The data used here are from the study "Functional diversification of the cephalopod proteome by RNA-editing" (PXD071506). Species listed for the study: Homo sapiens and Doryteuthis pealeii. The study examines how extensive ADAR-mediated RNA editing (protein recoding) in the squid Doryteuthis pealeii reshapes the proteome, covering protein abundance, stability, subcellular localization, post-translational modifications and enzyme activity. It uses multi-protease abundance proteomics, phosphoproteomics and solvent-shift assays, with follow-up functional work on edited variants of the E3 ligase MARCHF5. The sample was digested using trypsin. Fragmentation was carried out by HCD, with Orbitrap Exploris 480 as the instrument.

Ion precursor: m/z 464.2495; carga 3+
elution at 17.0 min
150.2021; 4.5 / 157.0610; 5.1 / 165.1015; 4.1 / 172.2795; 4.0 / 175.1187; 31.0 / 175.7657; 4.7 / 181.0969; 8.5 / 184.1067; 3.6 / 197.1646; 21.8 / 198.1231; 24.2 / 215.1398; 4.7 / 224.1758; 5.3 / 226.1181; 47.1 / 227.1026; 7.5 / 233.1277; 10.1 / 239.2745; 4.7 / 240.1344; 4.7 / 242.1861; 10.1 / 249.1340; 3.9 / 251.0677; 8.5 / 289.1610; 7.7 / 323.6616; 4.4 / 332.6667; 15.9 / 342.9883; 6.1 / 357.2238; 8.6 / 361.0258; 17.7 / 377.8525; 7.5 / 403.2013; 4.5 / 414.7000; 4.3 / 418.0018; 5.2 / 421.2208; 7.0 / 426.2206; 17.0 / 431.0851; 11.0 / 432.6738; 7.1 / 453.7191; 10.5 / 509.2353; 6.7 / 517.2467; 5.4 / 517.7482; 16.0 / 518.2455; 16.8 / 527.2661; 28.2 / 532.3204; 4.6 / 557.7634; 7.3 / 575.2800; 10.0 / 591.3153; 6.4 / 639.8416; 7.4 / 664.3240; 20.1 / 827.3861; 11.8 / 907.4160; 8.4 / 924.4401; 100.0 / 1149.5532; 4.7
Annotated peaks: 175.1187 [y1]; 198.1231 [PQ-CO internal]; 224.1758 [b2-H2O]; 226.1181 [PQ internal]; 242.1861 [b2]; 289.1610 [y2]; 323.6616 [y5-H2O^2]; 332.6667 [y5^2]; 426.2206 [y3]; 453.7191 [y7-H2O^2]; 517.7482 [y8-H2O^2]; 518.2455 [y8-NH3^2]; 527.2661 [y4]; 575.2800 [y9^2]; 664.3240 [y5]; 827.3861 [y6]; 907.4160 [y7-NH3]; 924.4401 [y7]; 1149.5532 [y9]
Peptide call: KIPQPYHTHNR
Estimated confidence: 0.99
Modified residues: none
Formula: C62H95N21O16
Monoisotopic mass: 1389.7266 Da
Precursor error: +0.1 ppm
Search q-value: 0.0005
Measured neutral mass: 1389.727 Da
Order not shown by the fragments: K1-I2, P3-Q4